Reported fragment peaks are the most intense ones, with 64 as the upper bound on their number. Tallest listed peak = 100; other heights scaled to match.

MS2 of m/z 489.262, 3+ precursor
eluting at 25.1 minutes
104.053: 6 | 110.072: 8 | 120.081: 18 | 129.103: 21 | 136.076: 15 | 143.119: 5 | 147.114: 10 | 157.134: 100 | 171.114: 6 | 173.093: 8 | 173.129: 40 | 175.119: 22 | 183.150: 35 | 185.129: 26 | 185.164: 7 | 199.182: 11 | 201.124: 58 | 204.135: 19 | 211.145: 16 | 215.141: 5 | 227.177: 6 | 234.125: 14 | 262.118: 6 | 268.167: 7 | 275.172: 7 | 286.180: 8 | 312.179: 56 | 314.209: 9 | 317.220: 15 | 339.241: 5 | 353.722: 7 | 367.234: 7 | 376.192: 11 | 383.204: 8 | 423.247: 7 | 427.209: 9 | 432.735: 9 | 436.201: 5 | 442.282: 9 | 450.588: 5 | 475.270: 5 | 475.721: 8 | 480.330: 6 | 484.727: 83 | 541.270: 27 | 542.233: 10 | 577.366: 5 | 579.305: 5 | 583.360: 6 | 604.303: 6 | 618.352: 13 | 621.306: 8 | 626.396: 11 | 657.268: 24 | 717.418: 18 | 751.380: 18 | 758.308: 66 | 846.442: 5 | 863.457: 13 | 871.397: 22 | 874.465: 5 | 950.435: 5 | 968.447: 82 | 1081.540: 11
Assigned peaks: 175.119 y1 +R, 312.179 y2 +H, 427.209 y3 +D, 542.233 y4 +D, 657.268 y5 +D, 758.308 y6 +T, 871.397 y7 +I, 436.201 y7(2+), 968.447 y8 +P, 484.727 y8(2+), 1081.540 y9 +L, 541.270 y9(2+), 185.129 b2 +AI, 286.180 b3 +T, 950.435 y8-H2O, 475.721 y8-H2O(2+), 268.167 b3-H2O, 367.234 b4-H2O, 577.366 b6-H2O, 157.134 a2, 173.129 internal TV-CO, 183.150 internal LP-CO, 201.124 internal TV, 211.145 internal LP, 215.141 internal IT, 314.209 internal ITV, 110.072 immonium H
Proposed peptide: AITVLPITDDDHR [almost certain]
PTMs: none
Formula: C63H104N18O22
Theoretical neutral mass: 1464.7573 Da
Matched intensity: 68%
Bonds covered: 11 of 12
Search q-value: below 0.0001
Species: Nitratidesulfovibrio vulgaris
Neutral mass: 1464.764 Da
Residues whose order the peaks leave open: A1-I2

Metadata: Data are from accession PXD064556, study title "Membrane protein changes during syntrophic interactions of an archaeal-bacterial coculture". Organisms in this study: Nitratidesulfovibrio vulgaris str. Hildenborough and Methanococcus maripaludis S2. Sample conditions: material: whole cells; medium: CCMA medium, anaerobic, 37 °C; time: stationary phase. Digestion: trypsin. Precursors were fragmented using HCD; instrument: Orbitrap Exploris 480.